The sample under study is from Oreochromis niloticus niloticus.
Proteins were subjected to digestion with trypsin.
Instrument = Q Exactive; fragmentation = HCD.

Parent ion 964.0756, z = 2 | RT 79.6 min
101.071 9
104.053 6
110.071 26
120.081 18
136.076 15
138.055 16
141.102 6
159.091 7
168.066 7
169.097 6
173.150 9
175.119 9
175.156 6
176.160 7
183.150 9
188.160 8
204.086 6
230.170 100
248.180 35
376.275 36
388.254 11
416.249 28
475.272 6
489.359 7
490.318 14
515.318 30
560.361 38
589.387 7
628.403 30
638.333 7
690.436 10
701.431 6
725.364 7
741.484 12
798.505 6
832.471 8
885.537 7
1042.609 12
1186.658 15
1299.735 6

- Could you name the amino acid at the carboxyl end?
  Lysine (K)

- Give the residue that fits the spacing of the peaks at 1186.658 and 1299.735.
  The gap amounts to 113.077; the matching residue is leucine or isoleucine (L/I) at residue mass 113.084.

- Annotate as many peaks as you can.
  y1 +K(tmt) (376.275) | y3 +PS (560.361) | y6 +SGQ (832.471) | y8 +PL (1042.609) | y10 +GS (1186.658) | y11 +I (1299.735) | b1 +(tmt)-W (416.249) | b2 +V (515.318) | b3 +L (628.403) | b4 +I (741.484) | b5 +G (798.505) | b6 +S (885.537) | a1 (388.254) | immonium Q (101.071) | immonium W (159.091) | intact tag (230.170)

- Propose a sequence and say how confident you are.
  (tmt)-WVLIGSPLSGQPSK(tmt) (99%)

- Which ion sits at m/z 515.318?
  At m/z 515.318: b2, corresponding to the first 2 residues (WV), charge 1+.

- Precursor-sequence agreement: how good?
  The calculated m/z is 964.0745, so the error is +1.2 ppm.

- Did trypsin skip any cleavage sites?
  No.

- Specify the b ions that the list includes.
  b1, b2, b3, b4, b5 and b6.